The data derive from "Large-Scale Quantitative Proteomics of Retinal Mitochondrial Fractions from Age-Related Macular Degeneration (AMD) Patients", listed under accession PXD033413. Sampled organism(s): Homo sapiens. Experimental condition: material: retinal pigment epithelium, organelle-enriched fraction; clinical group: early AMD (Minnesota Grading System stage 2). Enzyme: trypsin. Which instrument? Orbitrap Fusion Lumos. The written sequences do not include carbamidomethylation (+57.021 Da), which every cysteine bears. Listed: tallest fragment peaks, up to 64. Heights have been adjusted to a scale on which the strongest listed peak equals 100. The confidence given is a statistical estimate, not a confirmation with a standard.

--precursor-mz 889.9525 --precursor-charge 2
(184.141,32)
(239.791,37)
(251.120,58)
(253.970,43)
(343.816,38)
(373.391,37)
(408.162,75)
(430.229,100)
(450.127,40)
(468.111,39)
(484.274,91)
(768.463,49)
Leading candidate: MFEIVFEDPKIPGEK - uncertain
Observed mass: 1777.890 Da
Ion assignments: y4+ = 430.229, y7+ = 768.463, b3+ = 408.162, a2+ = 251.120